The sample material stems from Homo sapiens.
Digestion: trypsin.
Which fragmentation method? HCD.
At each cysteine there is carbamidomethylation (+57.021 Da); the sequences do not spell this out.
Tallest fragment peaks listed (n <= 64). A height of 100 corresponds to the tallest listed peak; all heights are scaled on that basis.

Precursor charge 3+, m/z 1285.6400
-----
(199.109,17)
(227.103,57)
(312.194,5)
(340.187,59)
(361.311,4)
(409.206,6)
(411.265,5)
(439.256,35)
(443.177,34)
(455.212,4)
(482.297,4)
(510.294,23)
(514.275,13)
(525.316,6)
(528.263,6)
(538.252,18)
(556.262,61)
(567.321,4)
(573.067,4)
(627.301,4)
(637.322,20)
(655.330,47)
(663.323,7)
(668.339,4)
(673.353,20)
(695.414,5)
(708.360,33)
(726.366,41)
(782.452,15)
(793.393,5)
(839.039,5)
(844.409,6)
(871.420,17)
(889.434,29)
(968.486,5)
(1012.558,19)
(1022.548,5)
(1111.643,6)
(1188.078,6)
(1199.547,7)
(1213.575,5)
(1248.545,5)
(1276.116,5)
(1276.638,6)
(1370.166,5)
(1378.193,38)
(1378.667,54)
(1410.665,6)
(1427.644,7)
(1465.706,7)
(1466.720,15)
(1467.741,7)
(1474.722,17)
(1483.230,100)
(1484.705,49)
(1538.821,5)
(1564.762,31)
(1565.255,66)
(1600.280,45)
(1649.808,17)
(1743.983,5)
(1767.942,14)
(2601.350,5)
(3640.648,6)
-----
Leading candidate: DTPELVAYPLPQASSSYMHGGNPSGSVVMVSGLHQLK via the M+1 peak
P(correct): 90%
Mods: none; Matched intensity: 81%; From protein: Heterogeneous nuclear ribonucleoprotein L-like (HNRNPLL, Q8WVV9); Residues: 310-346; Organism: Homo sapiens; Order not fixed by the main ion series: D1-E4, P9-L10, P11-N22, P23-V27, M29-V30, G32-L33, H34-K37
Peaks accounted for: 525.316 -> y(4) | 695.414 -> y(6) | 782.452 -> y(7) | 1012.558 -> y(9) | 1111.643 -> y(10) | 1538.821 -> y(15) | 1378.193 -> y(27)(2+) | 1483.230 -> y(29)(2+) | 1564.762 -> y(30)(2+) | 1600.280 -> y(31)(2+) | 1649.808 -> y(32)(2+) | 443.177 -> b(4) | 556.262 -> b(5) | 655.330 -> b(6) | 726.366 -> b(7) | 889.434 -> b(8) | 1474.722 -> y(29)-NH3(2+) | 538.252 -> b(5)-H2O | 637.322 -> b(6)-H2O | 708.360 -> b(7)-H2O | 871.420 -> b(8)-H2O | 968.486 -> b(9)-H2O | 1378.667 -> b(13)-NH3 | 1465.706 -> b(14)-NH3 | 528.263 -> a(5) | 199.109 -> internal TP | 227.103 -> internal PE | 340.187 -> internal PEL | 439.256 -> internal PELV | 510.294 -> internal PELVA | 673.353 -> internal PELVAY | 1466.720 -> b(14)-NH3 13C | 1565.255 -> y(30)(2+) 13C